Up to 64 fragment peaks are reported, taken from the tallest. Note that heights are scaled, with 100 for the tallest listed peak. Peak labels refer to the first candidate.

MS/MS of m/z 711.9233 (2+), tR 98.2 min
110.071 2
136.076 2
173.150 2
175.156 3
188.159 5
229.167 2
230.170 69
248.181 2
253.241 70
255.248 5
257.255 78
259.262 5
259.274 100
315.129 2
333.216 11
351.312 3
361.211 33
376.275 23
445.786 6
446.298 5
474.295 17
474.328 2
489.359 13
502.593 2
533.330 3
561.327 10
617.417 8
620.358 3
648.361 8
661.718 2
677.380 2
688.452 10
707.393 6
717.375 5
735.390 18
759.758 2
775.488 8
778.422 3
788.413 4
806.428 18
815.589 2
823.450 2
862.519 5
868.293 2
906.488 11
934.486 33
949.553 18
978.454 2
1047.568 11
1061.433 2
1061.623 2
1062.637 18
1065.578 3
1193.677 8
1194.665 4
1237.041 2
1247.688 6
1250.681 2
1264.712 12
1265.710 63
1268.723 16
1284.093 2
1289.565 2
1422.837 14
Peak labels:
mz,ion
376.275,y1 +K[TMT6plex]
489.359,y2 +I
617.417,y3 +Q
688.452,y4 +A
775.488,y5 +S
862.519,y6 +S
949.553,y7 +S
1062.637,y8 +L
361.211,b1 +[TMT6plex]-M
474.295,b2 +L
561.327,b3 +S
648.361,b4 +S
735.390,b5 +S
806.428,b6 +A
934.486,b7 +Q
1047.568,b8 +I
717.375,b5-H2O
788.413,b6-H2O
333.216,a1
446.298,a2
533.330,a3
707.393,a5
906.488,a7
1422.837,parent
230.170,cleaved tag
Interpretation: [TMT6plex]-MLSSSAQIK[TMT6plex] (0.99)
Calculated monoisotopic mass: 1421.8318 Da | Share of listed intensity explained: 47% | Bonds covered: 8 of 8 | Taxon: Mytilus galloprovincialis | Neutral mass: 1421.832 Da

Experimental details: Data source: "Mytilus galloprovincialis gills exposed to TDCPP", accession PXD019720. The specimen is from Mytilus galloprovincialis. Conditions of this sample: run type: fraction series; material: gills; mixed conditions: control, solvent control (acetone) and TDCPP 10 µg/L at 7 and 28 days; extract: high pH reversed-phase peptide fraction; fraction: fraction 7. The digestion used trypsin. The instrument used was LTQ Orbitrap Elite.